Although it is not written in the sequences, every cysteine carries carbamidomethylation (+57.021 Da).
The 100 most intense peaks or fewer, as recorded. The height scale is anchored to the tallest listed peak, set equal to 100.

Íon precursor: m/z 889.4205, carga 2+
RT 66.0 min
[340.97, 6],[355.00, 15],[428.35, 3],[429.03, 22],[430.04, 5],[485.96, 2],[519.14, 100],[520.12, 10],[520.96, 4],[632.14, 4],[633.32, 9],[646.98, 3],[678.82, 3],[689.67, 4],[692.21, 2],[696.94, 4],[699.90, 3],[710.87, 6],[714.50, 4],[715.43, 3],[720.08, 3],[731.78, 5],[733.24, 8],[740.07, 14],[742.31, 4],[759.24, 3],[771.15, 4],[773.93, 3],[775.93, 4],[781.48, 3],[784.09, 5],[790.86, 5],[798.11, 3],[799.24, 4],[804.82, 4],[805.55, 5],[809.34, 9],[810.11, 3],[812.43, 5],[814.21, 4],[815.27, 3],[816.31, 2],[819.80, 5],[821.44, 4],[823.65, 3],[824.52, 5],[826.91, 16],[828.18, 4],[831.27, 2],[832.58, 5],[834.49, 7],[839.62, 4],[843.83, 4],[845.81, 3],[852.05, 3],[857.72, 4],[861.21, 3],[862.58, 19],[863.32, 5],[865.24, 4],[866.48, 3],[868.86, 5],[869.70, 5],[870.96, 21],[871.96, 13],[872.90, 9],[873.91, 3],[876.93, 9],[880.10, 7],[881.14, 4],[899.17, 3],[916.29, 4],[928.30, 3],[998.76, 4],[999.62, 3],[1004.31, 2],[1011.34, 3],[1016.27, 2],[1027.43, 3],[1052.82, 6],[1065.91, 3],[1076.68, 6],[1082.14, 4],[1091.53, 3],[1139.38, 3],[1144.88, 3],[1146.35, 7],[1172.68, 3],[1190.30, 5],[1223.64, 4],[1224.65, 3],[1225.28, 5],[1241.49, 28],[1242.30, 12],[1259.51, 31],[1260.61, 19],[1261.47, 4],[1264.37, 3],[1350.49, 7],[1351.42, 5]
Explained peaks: 519.14: y4, 632.14: y5 +I, 733.24: y6 +T, 1350.49: y12, 740.07: y13^2 +Q, 916.29: b8, 1146.35: b10 +ET, 1259.51: b11 +I, 1027.43: b9-H2O, 1241.49: b11-H2O, 520.12: y4 isotope, 1242.30: b11-H2O isotope, 1260.61: b11 isotope, 1351.42: y12 isotope
Rank 1: IWQCGGTLETIPCSR
Estimated confidence: secure, 99%
Modified residues: only the fixed ones
Error: -1.3 ppm
Share of listed intensity explained: 37%
Bonds covered: 6 of 14
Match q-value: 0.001
Neutral mass: 1776.826 Da

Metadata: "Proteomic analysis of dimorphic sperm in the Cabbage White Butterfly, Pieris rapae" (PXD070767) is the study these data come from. The material is from Pieris rapae rapae. Sample details: health: wild-caught adult male. Enzyme: trypsin. Spectra were acquired by CID fragmentation; the instrument was Orbitrap Fusion Lumos. MS2 resolution: low (0.5 m/z tolerance).